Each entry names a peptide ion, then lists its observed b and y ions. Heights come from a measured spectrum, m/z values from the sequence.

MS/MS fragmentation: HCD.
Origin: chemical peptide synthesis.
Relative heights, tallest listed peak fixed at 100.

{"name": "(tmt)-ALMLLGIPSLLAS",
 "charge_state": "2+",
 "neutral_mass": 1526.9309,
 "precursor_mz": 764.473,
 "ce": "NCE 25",
 "data": [[941.6055, 100, "b7"], [587.3399, 29, "y6"], [828.5215, 28, "b6"], [771.5000, 10, "b5"], [1238.7744, 5, "b10"], [1125.6903, 4, "b9"], [290.1711, 3, "y3"], [658.4160, 3, "b4"], [414.2914, 1, "b2"], [545.3318, 1, "b3"], [1351.8584, 1, "b11"]]}

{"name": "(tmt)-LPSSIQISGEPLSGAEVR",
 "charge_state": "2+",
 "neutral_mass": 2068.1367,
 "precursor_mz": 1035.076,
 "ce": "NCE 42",
 "data": [[343.2543, 100, "b1"], [274.1874, 55, "y2"], [175.1190, 51, "y1"], [828.4574, 34, "y8"], [614.3711, 18, "b4"], [855.5137, 11, "b6"], [531.2885, 9, "y5"], [1101.5535, 9, "y11"], [727.4551, 8, "b5"], [618.3206, 7, "y6"], [403.2299, 6, "y3"], [440.3070, 5, "b2"], [1214.6376, 5, "y12"], [474.2671, 4, "y4"], [1014.5214, 4, "y10"], [968.5978, 2, "b7"], [1241.6938, 2, "b10"], [1342.6962, 2, "y13"], [1726.8970, 2, "y17"], [731.4046, 1, "y7"], [957.5000, 1, "y9"], [1112.6512, 1, "b9"], [1455.7802, 1, "y14"]]}

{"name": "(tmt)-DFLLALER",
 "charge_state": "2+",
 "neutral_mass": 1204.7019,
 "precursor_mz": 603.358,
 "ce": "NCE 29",
 "data": [[175.1190, 100, "y1"], [1031.5974, 40, "b7"], [789.4708, 35, "b5"], [345.1971, 26, "b1"], [718.4337, 23, "b4"], [902.5549, 22, "b6"], [861.5193, 21, "y7"], [492.2656, 14, "b2"], [605.3496, 14, "b3"], [601.3668, 10, "y5"], [714.4509, 6, "y6"], [417.2456, 4, "y3"]]}

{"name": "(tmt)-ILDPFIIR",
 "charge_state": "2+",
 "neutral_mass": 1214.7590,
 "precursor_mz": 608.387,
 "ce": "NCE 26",
 "data": [[571.3653, 100, "b3"], [645.4083, 94, "y5"], [175.1190, 8, "y1"], [343.2543, 5, "b1"], [873.5193, 3, "y7"], [928.5705, 3, "b6"], [1041.6545, 3, "b7"], [456.3383, 2, "b2"], [815.4865, 2, "b5"], [760.4352, 1, "y6"]]}

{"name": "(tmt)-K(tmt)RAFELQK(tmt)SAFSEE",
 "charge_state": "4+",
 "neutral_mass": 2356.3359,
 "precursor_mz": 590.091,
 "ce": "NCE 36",
 "data": [[616.3872, 100, "b10+++"], [665.4100, 59, "b11+++"], [694.4207, 47, "b12+++"], [737.4349, 33, "b13+++"], [592.7081, 31, "b9+++"], [148.0604, 25, "y1"], [563.6974, 18, "b8+++"], [666.4136, 14, "b7++"], [277.1030, 4, "y2"], [364.1351, 4, "y3"], [444.6115, 4, "b7+++"], [545.8423, 4, "b5++"], [602.3843, 4, "b6++"], [364.2306, 2, "b5+++"]]}

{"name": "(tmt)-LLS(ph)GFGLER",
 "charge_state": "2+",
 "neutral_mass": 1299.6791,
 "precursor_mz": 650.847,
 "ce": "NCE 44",
 "data": [[175.1190, 100, "y1"], [343.2543, 55, "b1"], [456.3383, 15, "b2"], [678.3569, 15, "y6"], [474.2671, 9, "y4"], [304.1616, 8, "y2"], [621.3355, 4, "y5"], [417.2456, 3, "y3"], [884.4481, 2, "b6"]]}

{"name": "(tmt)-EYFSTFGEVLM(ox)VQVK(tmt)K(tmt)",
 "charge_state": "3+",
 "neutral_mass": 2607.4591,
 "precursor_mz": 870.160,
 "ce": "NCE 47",
 "data": [[359.2128, 100, "b1"], [522.2761, 73, "b2"], [376.2757, 49, "y1"], [669.3445, 44, "b3"], [857.4243, 38, "b5"], [756.3766, 35, "b4"], [1190.5568, 28, "b8"], [733.5336, 20, "y2"], [1061.5142, 17, "b7"], [1004.4927, 12, "b6"], [960.6606, 10, "y4"], [832.6021, 9, "y3"], [1289.6251, 7, "b9"], [367.2704, 4, "y2++"], [480.8340, 4, "y4++"], [1059.7290, 4, "y5"], [530.3682, 3, "y5++"]]}

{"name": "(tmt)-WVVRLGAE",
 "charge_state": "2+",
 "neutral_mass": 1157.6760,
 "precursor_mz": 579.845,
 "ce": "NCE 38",
 "data": [[515.3179, 100, "b2"], [416.2495, 17, "b1"], [743.4410, 17, "y7"], [148.0604, 16, "y1"], [614.3864, 16, "b3"], [385.7474, 15, "b4++"], [219.0975, 10, "y2"], [506.3187, 7, "b7++"], [644.3726, 7, "y6"], [470.8001, 5, "b6++"], [545.3042, 4, "y5"], [276.1190, 3, "y3"], [389.2031, 3, "y4"], [770.4875, 3, "b4"]]}

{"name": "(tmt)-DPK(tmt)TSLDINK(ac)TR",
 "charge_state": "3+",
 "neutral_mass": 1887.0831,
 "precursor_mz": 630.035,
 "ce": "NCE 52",
 "data": [[345.1971, 100, "b1"], [673.3992, 55, "y5"], [175.1190, 50, "y1"], [608.3529, 36, "b7++"], [276.1666, 9, "y2"], [560.3151, 9, "y4"], [446.2722, 8, "y3"], [494.2974, 8, "b5++"], [788.4261, 7, "y6"], [400.2575, 6, "b3++"], [988.5422, 6, "y8"], [1089.5898, 6, "y9"], [442.2499, 3, "b2"], [450.7814, 3, "b4++"], [901.5101, 3, "y7"], [550.8394, 2, "b6++"], [721.9164, 2, "b9++"], [772.4539, 2, "y11++"]]}

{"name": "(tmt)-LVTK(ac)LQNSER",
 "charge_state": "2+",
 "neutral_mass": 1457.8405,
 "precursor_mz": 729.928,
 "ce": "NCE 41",
 "data": [[343.2543, 100, "b1"], [175.1190, 90, "y1"], [713.4759, 44, "b4"], [442.3227, 43, "b2"], [543.3704, 28, "b3"], [1116.6007, 17, "y9"], [826.5599, 16, "b5"], [1017.5323, 16, "y8"], [391.1936, 13, "y3"], [304.1616, 12, "y2"], [746.3792, 11, "y6"], [505.2365, 9, "y4"], [633.2951, 8, "y5"], [916.4847, 7, "y7"], [1284.7361, 5, "b9"], [954.6185, 3, "b6"], [1068.6615, 1, "b7"]]}

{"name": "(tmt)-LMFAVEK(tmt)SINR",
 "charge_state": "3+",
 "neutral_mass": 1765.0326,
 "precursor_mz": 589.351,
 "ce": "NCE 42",
 "data": [[343.2543, 100, "b1"], [175.1190, 34, "y1"], [692.4003, 29, "b4"], [474.2948, 27, "b2"], [621.3632, 21, "b3"], [646.8798, 16, "y9++"], [423.7716, 15, "y5++"], [639.3882, 14, "b7++"], [682.9042, 14, "b8++"], [796.4677, 13, "b10++"], [489.2780, 10, "y4"], [791.4687, 10, "b5"], [573.3456, 7, "y8++"], [920.5113, 6, "b6"], [289.1619, 4, "y2"], [846.5359, 4, "y5"], [1074.6469, 4, "y7"], [1145.6840, 3, "y8"], [1292.7524, 3, "y9"]]}

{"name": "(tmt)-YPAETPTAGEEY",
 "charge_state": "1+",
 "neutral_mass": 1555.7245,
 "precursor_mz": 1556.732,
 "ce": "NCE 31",
 "data": [[393.2336, 100, "b1"], [690.3660, 98, "b4"], [791.4137, 90, "b5"], [766.3254, 48, "y7"], [1164.5055, 29, "y11"], [561.3234, 25, "b3"], [989.5141, 20, "b7"], [1375.6578, 19, "b11"], [1060.5513, 18, "b8"], [1246.6154, 17, "b10"], [1117.5728, 12, "b9"], [490.2863, 10, "b2"], [867.3730, 8, "y8"], [568.2249, 3, "y5"], [311.1237, 2, "y2"]]}

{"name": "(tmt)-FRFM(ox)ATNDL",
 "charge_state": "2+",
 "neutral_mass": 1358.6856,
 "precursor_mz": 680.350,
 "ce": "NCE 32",
 "data": [[614.8027, 100, "b8++"], [557.2892, 13, "b7++"], [247.1288, 11, "y2"], [500.2678, 5, "b6++"], [132.1019, 4, "y1"], [361.1718, 4, "y3"], [377.2386, 4, "b1"], [414.2254, 4, "b4++"], [533.3397, 4, "b2"], [449.7440, 2, "b5++"], [462.2195, 2, "y4"], [983.4615, 2, "y8"]]}

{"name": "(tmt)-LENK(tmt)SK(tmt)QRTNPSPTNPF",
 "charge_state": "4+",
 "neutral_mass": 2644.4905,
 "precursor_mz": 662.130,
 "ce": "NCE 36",
 "data": [[263.1390, 100, "y2"], [795.1269, 95, "b15+++"], [757.1125, 32, "b14+++"], [691.0791, 27, "b12+++"], [662.0684, 17, "b11+++"], [629.7175, 12, "b10+++"], [723.4300, 6, "b13+++"], [472.2969, 5, "b2"], [1036.1150, 4, "b12++"], [343.2543, 3, "b1"], [586.3398, 3, "b3"], [944.0726, 3, "b10++"], [166.0863, 2, "y1"], [377.1819, 2, "y3"], [558.0206, 2, "b8+++"], [836.5273, 1, "b8++"]]}